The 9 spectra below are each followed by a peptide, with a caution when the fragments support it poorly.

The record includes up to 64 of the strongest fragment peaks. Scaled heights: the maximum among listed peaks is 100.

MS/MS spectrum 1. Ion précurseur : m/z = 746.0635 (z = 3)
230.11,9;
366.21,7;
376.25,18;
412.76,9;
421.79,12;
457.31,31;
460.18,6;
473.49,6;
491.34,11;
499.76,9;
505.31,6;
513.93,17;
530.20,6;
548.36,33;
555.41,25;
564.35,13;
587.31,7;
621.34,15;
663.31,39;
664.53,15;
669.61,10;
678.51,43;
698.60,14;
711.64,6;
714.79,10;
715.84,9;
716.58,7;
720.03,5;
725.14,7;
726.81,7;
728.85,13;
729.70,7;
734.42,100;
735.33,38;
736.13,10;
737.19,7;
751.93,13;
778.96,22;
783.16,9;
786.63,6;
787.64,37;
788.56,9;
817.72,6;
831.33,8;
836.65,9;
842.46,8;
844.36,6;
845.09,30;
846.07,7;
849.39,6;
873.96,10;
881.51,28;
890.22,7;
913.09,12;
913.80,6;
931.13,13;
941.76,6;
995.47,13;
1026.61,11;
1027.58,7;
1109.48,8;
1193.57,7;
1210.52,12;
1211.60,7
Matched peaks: y_1 (376.25); y_2 (491.34); y_3 (548.36); y_4 (663.31); y_5 (734.42); y_6 (881.51); y_7 (995.47); y_8 (1109.48); y_9 (1210.52); b_2 (505.31); b_5 (842.46); b_5++ (421.79); b_6++ (457.31); b_7 (1026.61); b_7++ (513.93); b_8++ (564.35); b_9++ (621.34); b_10++ (678.51); b_11++ (751.93); b_12++ (787.64); b_13++ (845.09); b_15++ (931.13); y_3-H2O (530.20); y_9-NH3 (1193.57); y_8++ or b_8-H2O++ (555.41); y_5 isotope (735.33); b_7 isotope (1027.58); y_9 isotope (1211.60)
Likeliest peptide: [TMT6plex]-FQHSLAITNNFAN[Deamidated]GDK[TMT6plex]
Match confidence: 0.99
Alternatives: none
Taxon: Homo sapiens

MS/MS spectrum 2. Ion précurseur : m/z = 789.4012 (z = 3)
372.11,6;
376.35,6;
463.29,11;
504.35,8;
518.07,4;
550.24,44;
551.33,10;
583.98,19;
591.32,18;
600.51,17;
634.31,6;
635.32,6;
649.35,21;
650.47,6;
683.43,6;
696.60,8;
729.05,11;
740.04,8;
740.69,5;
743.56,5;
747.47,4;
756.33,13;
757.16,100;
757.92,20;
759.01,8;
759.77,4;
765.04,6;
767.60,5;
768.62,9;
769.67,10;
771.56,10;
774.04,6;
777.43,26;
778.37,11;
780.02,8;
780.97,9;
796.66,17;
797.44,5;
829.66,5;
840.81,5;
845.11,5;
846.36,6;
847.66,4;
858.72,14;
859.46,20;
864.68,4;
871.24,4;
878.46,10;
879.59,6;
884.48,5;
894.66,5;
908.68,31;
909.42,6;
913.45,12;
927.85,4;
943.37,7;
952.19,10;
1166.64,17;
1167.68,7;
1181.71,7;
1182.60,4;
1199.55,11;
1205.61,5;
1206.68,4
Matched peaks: y_1 (376.35); y_2 (463.29); y_3 (550.24); y_8 (1166.64); y_8++ (583.98); y_9++ (634.31); b_2 (504.35); b_5 (913.45); b_8 (1199.55); b_8++ (600.51); b_10++ (729.05); b_12++ (858.72); b_13++ (908.68); b_14++ (952.19); b_8-H2O++ (591.32); y_4 or b_3-H2O (649.35); y_3 isotope (551.33); y_8 isotope (1167.68)
Likeliest peptide: [TMT6plex]-HHYMDGQTPC[Carbamidomethyl]LFVSSK[TMT6plex] selected as M+1
Match confidence: 0.99
Alternatives: none
Taxon: Homo sapiens

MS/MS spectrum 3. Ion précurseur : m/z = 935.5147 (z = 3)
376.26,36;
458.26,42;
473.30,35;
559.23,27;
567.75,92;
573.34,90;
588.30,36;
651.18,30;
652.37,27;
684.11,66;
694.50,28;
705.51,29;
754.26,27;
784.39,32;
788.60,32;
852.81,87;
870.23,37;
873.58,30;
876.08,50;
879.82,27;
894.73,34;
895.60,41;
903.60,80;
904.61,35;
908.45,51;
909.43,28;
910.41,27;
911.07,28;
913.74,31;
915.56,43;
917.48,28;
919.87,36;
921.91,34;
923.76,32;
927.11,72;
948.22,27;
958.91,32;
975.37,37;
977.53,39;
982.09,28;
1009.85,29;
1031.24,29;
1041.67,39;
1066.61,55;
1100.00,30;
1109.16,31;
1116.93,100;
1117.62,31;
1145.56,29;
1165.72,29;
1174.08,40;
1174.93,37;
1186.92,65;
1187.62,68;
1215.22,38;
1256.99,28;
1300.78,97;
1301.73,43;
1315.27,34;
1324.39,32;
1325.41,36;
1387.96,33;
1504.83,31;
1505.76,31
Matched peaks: y_1 (376.26); y_3 (588.30); y_5 (788.60); y_6 (903.60); y_7 (1066.61); y_9 (1300.78); y_9++ (651.18); y_10++ (694.50); y_19++ (1116.93); y_20++ (1174.08); b_2 (458.26); b_3 (573.34); b_13 (1504.83); b_15++ (870.23); b_19++ (1109.16); b_20++ (1165.72); b_21++ (1215.22); b_6-H2O (784.39); b_10-H2O (1187.62); b_19-H2O++ (1100.00); y_6 isotope (904.61); y_9 isotope (1301.73); b_13 isotope (1505.76)
Likeliest peptide: [TMT6plex]-LDN[Deamidated]ASAFQGAVISPHYDSLLVK[TMT6plex]
Match confidence: 0.85
Alternatives: none
Taxon: Homo sapiens

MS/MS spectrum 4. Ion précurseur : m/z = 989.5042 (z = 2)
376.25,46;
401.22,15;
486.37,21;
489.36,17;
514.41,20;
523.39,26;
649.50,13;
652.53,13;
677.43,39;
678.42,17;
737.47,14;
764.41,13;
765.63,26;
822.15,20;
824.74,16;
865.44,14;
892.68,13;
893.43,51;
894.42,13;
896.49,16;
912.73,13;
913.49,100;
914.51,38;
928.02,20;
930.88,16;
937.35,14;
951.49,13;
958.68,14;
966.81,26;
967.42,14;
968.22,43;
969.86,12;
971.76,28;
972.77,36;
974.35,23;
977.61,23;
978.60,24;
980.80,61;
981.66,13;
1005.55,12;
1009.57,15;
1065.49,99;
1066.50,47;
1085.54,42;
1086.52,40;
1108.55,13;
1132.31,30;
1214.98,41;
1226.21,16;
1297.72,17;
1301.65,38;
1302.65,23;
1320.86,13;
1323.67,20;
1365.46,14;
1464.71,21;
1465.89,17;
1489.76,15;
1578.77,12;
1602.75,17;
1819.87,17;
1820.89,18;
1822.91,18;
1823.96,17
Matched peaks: y_1 (376.25); y_2 (489.36); y_3 (652.53); y_5 (913.49); y_7 (1085.54); y_9 (1301.65); y_10 (1464.71); b_2 (401.22); b_3 (514.41); b_4 (677.43); b_5 (764.41); b_6 (893.43); b_8 (1065.49); b_11 (1489.76); b_12 (1602.75); y_5-NH3 (896.49); a_3 (486.37); a_6 (865.44); p-H2O++ (980.80); b_4 isotope (678.42); b_6 isotope (894.42); y_5 isotope (914.51); b_8 isotope (1066.50); y_9 isotope (1302.65); y_10 isotope (1465.89)
Likeliest peptide: [TMT6plex]-GNLYSEGDC[Carbamidomethyl]TYLK[TMT6plex]
Match confidence: 0.99
Alternatives: none
Taxon: Homo sapiens

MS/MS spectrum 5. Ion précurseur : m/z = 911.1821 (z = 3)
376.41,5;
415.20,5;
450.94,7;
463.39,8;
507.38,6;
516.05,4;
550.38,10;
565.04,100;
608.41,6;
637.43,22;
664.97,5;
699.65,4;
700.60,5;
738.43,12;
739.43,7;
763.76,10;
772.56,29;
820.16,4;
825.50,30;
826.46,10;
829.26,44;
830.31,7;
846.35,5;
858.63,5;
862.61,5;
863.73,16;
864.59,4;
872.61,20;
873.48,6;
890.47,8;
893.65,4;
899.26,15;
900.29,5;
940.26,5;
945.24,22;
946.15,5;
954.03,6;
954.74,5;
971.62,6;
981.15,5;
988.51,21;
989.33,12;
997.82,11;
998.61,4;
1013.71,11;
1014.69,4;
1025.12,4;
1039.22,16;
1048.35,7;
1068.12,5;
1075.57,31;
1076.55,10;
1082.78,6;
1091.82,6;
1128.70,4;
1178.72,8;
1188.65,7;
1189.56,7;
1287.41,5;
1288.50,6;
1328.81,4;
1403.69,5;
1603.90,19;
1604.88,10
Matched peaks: y_1 (376.41); y_2 (463.39); y_3 (550.38); y_4 (637.43); y_5 (738.43); y_6 (825.50); y_7 (988.51); y_8 (1075.57); y_9 (1188.65); y_11 (1403.69); y_13 (1603.90); b_2 (700.60); b_4++ (450.94); b_5 (1013.71); b_5++ (507.38); b_6 (1128.70); b_6++ (565.04); b_7++ (608.41); b_8 (1328.81); b_8++ (664.97); b_10++ (772.56); b_11++ (829.26); b_13++ (954.03); b_14++ (997.82); b_15++ (1048.35); b_16++ (1091.82); b_18++ (1178.72); y_7-NH3 (971.62); b_10-H2O++ (763.76); b_11-H2O++ (820.16); b_12-H2O++ (863.73); b_13-H2O++ (945.24); b_15-H2O++ (1039.22); b_16-H2O++ (1082.78); b_12++ or a_4 (872.61); y_5 isotope (739.43); y_6 isotope (826.46); y_7 isotope (989.33); b_5 isotope (1014.69); y_8 isotope (1076.55); y_9 isotope (1189.56); y_13 isotope (1604.88)
Likeliest peptide: [TMT6plex]-LK[TMT6plex]EALN[Deamidated]SLSQLSYSTSSSK[TMT6plex]
Match confidence: 0.98
Alternatives: none
Taxon: Homo sapiens

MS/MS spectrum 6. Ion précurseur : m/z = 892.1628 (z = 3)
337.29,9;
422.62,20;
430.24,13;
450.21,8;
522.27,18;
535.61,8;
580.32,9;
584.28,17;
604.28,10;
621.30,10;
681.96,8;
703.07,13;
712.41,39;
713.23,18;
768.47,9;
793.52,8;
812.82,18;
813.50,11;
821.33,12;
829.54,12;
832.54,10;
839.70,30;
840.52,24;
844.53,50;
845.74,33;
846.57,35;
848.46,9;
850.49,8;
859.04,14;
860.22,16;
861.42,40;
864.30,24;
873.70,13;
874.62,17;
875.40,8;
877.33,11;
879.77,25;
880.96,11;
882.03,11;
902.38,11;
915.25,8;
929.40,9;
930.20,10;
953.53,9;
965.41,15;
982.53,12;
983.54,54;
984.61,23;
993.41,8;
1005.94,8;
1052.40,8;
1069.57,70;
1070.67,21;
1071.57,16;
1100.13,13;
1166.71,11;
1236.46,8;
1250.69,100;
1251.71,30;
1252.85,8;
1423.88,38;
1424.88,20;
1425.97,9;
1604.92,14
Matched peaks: y_4 (522.27); y_7 (844.53); y_9 (1069.57); y_9++ (535.61); y_13 (1423.88); y_13++ (712.41); y_18++ (953.53); b_2 (430.24); b_4 (584.28); b_6 (768.47); b_8 (983.54); b_11 (1250.69); b_13++ (703.07); b_15 (1604.92); b_8 isotope (984.61); y_9 isotope (1070.67); y_13 isotope (1424.88)
Likeliest peptide: [TMT6plex]-LSPGPSSQPGLPGSLPQPPQPLHR selected as M+1
Match confidence: 0.90
Alternatives: none
Taxon: Homo sapiens

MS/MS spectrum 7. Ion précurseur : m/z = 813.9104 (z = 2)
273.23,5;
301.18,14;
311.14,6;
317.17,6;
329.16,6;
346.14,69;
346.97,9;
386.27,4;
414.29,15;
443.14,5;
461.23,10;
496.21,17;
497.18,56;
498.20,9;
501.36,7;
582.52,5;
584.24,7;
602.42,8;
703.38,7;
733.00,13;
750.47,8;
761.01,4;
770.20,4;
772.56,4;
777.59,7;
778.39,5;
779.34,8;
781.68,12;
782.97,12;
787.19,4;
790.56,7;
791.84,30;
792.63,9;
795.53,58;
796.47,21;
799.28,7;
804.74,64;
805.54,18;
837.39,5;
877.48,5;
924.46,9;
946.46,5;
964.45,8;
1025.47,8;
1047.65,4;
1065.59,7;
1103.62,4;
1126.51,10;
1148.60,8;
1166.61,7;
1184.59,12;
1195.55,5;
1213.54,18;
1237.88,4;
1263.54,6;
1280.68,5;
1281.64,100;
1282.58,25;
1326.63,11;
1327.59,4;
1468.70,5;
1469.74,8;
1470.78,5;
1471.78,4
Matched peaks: y_3 (346.14); y_4 (461.23); y_7 (750.47); y_8 (837.39); y_9 (924.46); y_10 (1025.47); y_11 (1126.51); y_12 (1213.54); y_13 (1326.63); b_1 (301.18); b_2 (414.29); b_3 (501.36); b_4 (602.42); b_5 (703.38); b_6 (790.56); b_7 (877.48); b_8 (964.45); b_9 (1065.59); b_10 (1166.61); b_11 (1281.64); y_3-NH3 (329.16); y_4-H2O (443.14); y_12-H2O (1195.55); b_6-H2O (772.56); b_8-H2O (946.46); b_9-H2O (1047.65); b_10-H2O (1148.60); b_11-H2O (1263.54); a_1 (273.23); a_2 (386.27); p-H2O++ (804.74); b_11 isotope (1282.58); y_13 isotope (1327.59)
Likeliest peptide: [TMT6plex]-ALSTTSSSTTN[Deamidated]GNR
Match confidence: 0.99
Alternatives: none
Taxon: Homo sapiens

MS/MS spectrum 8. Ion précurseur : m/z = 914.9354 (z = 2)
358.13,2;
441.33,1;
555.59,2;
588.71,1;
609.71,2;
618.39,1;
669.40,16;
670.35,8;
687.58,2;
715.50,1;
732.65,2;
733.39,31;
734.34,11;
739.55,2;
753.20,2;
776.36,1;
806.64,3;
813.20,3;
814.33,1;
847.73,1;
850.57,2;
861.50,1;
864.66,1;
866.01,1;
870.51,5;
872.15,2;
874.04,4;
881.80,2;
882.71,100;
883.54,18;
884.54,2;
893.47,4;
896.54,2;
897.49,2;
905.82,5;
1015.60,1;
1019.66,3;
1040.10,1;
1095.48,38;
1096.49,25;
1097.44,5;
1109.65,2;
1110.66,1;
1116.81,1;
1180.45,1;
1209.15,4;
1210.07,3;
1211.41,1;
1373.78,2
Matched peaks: y_10 (1095.48); b_1 (358.13); b_4 (733.39); b_4 isotope (734.34); y_10 isotope (1096.49)
Likeliest peptide: [TMT6plex]-QM[Oxidation]LDPANYGTGMER selected as M+1
Match confidence: 0.30
Alternatives: none

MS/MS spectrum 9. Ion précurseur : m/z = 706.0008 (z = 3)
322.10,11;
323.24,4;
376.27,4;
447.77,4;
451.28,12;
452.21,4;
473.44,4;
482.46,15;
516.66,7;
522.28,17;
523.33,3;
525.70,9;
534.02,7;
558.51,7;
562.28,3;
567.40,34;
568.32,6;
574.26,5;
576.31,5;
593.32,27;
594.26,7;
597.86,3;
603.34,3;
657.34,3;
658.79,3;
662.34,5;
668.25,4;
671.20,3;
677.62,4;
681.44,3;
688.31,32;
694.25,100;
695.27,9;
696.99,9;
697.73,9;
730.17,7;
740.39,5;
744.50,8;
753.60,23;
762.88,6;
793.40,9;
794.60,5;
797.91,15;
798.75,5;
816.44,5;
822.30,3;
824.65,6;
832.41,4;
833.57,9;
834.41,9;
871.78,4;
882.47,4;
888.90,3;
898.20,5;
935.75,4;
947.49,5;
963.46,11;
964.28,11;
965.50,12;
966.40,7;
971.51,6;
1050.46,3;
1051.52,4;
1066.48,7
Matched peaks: y_2 (322.10); y_3 (451.28); y_4 (522.28); y_5 (593.32); y_7 (793.40); y_9 (965.50); y_10 (1066.48); b_3 (574.26); b_6 (963.46); b_7 (1050.46); b_10++ (662.34); b_13++ (797.91); b_14++ (833.57); b_16++ (971.51); y_9-H2O (947.49); b_4-NH3 (688.31); b_5-H2O (816.44); b_8-H2O++ (567.40); b_11-H2O++ (696.99); b_12-H2O++ (753.60); y_3 isotope (452.21); y_4 isotope (523.33); y_5 isotope (594.26); y_7 isotope (794.60); y_9 isotope (966.40)
Likeliest peptide: [TMT6plex]-VMNMEESTN[Deamidated]GSLAAEFR
Match confidence: 0.95
Alternatives: none
Taxon: Homo sapiens

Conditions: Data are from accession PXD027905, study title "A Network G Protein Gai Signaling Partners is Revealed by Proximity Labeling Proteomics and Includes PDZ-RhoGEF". Species: Homo sapiens. The proteins were cleaved with trypsin. Fragment spectra were generated by CID and measured on Orbitrap Fusion. The fragment scans are low resolution (about ±0.5 m/z).